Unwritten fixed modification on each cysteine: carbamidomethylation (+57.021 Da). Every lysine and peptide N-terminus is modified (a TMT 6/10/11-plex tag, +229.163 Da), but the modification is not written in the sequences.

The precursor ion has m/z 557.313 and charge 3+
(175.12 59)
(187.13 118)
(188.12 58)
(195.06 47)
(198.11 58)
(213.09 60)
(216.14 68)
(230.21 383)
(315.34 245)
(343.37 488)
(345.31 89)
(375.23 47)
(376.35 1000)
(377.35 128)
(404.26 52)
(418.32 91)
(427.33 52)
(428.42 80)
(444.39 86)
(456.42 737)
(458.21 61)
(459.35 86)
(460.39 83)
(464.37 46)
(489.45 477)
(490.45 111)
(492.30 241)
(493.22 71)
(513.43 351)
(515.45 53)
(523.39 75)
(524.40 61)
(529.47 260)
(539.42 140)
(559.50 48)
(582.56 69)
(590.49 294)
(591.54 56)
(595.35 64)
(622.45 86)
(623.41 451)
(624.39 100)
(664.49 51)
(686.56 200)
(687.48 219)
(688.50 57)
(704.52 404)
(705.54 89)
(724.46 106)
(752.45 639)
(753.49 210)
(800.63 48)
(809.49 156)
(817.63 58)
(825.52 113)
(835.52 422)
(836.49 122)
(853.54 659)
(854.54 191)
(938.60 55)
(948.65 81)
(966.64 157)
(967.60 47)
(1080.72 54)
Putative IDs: {"DFMETLNTLK": "99%"}
PTMs: only the fixed ones | Molecular formula: C69[13C]8H126N14[15N]2O22S | Theoretical neutral mass: 1668.9162 Da | Residues the ladder does not order: none
Peak assignments:
376.35 → y1
489.45 → y2
590.49 → y3
704.52 → y4
817.63 → y5
345.31 → b1
492.30 → b2
623.41 → b3
752.45 → b4
853.54 → b5
427.33 → b5(2+)
966.64 → b6
1080.72 → b7
686.56 → y4-H2O
687.48 → y4-NH3
800.63 → y5-NH3
515.45 → y7-H2O(2+)
418.32 → b5-H2O(2+)
582.56 → b8-H2O(2+)
464.37 → a2
595.35 → a3
724.46 → a4
377.35 → y1 M+1
490.45 → y2 M+1
493.22 → b2 M+1
624.39 → b3 M+1
688.50 → y4-NH3 M+1
705.54 → y4 M+1
753.49 → b4 M+1
854.54 → b5 M+1
967.60 → b6 M+1

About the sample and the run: The sample was prepared from Homo sapiens. The protease here was trypsin. Which instrument and fragmentation? Orbitrap Fusion and HCD. Expect fragment mass errors of up to 0.5 m/z.